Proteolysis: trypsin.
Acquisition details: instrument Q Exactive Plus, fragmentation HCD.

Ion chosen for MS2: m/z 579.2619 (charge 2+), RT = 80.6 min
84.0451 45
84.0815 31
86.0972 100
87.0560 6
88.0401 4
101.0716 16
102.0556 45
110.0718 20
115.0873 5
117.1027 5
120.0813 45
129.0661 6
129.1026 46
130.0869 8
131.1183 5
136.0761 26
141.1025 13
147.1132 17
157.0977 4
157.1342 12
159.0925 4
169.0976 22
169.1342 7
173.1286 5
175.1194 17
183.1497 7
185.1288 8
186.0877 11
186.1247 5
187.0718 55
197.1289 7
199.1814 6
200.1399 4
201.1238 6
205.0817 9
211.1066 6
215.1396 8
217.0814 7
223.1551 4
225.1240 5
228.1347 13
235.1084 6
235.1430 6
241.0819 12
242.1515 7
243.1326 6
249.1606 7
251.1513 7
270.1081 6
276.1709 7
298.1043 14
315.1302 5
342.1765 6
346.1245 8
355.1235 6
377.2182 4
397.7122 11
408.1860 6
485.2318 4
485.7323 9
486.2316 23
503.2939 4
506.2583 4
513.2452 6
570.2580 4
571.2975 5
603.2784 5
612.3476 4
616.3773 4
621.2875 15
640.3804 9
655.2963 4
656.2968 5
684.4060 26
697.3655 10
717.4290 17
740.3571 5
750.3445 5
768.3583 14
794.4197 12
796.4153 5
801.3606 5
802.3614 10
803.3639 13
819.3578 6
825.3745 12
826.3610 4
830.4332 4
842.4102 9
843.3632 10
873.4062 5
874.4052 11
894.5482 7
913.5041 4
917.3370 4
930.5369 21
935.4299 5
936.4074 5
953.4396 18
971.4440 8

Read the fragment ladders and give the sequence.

The precursor ion at m/z 579.2619 carries charge 2+, so its neutral mass is 1156.509 Da.

Take a proton (1.007) as the start and read the b series from the N-terminus:
b2 276.1709: +275.1636 = a gap that fits F + K (order open)
b3 377.2182: +101.0473 = T
b4 506.2583: +129.0401 = E
b5 621.2875: +115.0292 = D
b6 768.3583: +147.0708 = F
b7 825.3745: +57.0162 = G
b8 953.4396: +128.0651 = Q
From the last b ion to the whole peptide (MH+, less water): 186.07 = a gap that fits W, or A + D, or E + G (order open)

Result: <275.1636>TEDFGQ<186.07>, incomplete where a mass is shown.

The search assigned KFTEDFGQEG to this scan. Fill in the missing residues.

- KF: calculated 275.163, observed 275.1636
- EG: calculated 186.064, observed 186.07
Peptide mass: 1156.504 Da (calculated).

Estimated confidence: almost certain, 99%
What each peak is: 205.0817: y2, 276.1709: b2, 377.2182: b3, 506.2583: b4, 621.2875: b5, 768.3583: b6, 825.3745: b7, 953.4396: b8, 187.0718: y2-H2O, 315.1302: y3-H2O, 603.2784: b5-H2O, 750.3445: b6-H2O, 935.4299: b8-H2O, 936.4074: b8-NH3, 740.3571: a6, 570.2580: p-H2O++, 84.0451: Imm-E-H2O, 84.0815: Imm-K-NH3, 88.0401: Imm-D, 101.0716: Imm-Q, 102.0556: Imm-E, 120.0813: Imm-F